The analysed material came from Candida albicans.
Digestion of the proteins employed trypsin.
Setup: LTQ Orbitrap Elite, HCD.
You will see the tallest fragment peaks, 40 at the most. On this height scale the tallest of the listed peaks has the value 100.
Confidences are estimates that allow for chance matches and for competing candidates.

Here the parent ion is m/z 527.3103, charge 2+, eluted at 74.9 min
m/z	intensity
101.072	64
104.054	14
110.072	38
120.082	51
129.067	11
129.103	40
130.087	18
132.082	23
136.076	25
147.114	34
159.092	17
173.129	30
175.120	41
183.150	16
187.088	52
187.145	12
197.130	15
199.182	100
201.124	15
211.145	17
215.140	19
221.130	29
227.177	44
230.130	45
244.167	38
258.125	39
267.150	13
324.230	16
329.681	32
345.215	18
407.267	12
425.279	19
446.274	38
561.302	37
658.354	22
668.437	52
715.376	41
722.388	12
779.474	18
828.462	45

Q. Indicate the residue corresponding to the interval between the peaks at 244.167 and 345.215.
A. Here the gap is 101.048, a match for threonine (T) with its residue mass of 101.048.

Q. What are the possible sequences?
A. AWQPILTPK
How sure: 99%
Also possible: none

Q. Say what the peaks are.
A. 101.072 immonium Q, 129.103 y1-H2O, 130.087 y1-NH3, 147.114 y1, 159.092 immonium W, 230.130 a2, 244.167 y2, 258.125 b2, 324.230 internal PIL, 345.215 y3, 425.279 internal PILT, 668.437 y6, 779.474 y7-NH3

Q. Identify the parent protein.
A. Aminophospholipid translocase regulatory protein (CDC50, A0A1D8PQ78), residues 45 to 53.

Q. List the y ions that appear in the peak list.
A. y1, y2, y3 and y6.

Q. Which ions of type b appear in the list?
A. b2.

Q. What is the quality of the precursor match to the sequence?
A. Theoretical m/z 527.3082; mass error +4.0 ppm.